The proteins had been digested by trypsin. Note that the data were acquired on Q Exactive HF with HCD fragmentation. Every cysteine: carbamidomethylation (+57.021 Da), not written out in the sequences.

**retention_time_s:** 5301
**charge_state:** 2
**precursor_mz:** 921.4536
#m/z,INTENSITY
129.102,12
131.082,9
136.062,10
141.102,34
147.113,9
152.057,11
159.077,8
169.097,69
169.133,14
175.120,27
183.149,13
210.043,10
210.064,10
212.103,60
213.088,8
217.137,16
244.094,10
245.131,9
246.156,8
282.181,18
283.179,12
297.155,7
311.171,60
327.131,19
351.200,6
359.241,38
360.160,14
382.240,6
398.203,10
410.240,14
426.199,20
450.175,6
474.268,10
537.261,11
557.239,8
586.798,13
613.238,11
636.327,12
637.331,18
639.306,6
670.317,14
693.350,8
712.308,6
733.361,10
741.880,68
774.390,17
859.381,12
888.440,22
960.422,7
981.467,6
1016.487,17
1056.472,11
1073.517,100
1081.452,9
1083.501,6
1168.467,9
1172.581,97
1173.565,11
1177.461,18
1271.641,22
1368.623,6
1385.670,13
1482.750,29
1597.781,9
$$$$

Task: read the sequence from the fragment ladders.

With m/z 921.4536 and charge 2+, the precursor has a neutral mass of 1840.893 Da.

From a start of water plus a proton (19.018), the y ions read from the C-terminal end:
y1 175.120: +156.102 = R
y2 246.156: +71.036 = A
y3 359.241: +113.085 = L/I
y4 474.268: +115.027 = D
y5 637.331: +163.063 = Y
y6 774.390: +137.059 = H
y7 888.440: +114.050 = N
y8 1016.487: +128.047 = Q
y9 1073.517: +57.030 = G
y10 1172.581: +99.064 = V
y11 1271.641: +99.060 = V
y13 1482.750: +211.109 = a gap (could be N + P, in either order)
y14 1597.781: +115.031 = D
Subtracting the last y ion from MH+: 244.12 = a gap (could be F + P, or L/I + M, in either order)

b series, N-terminal residue first, counted from a proton (1.007):
b2 245.131: +244.124 = a gap (could be F + P, or L/I + M, in either order)
b3 360.160: +115.029 = D
b ion 670.317: +310.157 = a gap, left open
b ion 1368.623: +698.306 = a gap, left open

Combined: <244.124>D<211.109>VVGQNHYDLAR. These steps give only the mass of each gap. I and L are not distinguished.

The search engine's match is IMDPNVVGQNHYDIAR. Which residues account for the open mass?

244.124: IM, 244.125 by calculation
211.109: PN, 211.096 by calculation
Its calculated mass is 1840.889 Da, and the precursor gives 1840.893.

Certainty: 0.99
Fragment ions:
y9 1073.517
y10 1172.581
y13^2 741.880
int. PNV 311.171
int. PN 212.103
y3 359.241
y13 1482.750
y1 175.120
y7 888.440
y11 1271.641
int. DPNV 426.199
int. DPN 327.131
y5 637.331
y8 1016.487
y6 774.390
a2 217.137
int. PNVV 410.240
b6 670.317
b3 360.160
y10^2 586.798
y11^2 636.327
y9^2 537.261
y9-NH3 1056.472
y13-NH3^2 733.361
y4 474.268
y14 1597.781
b2 245.131
y12^2 693.350
int. DP 213.088
y2 246.156
b12 1368.623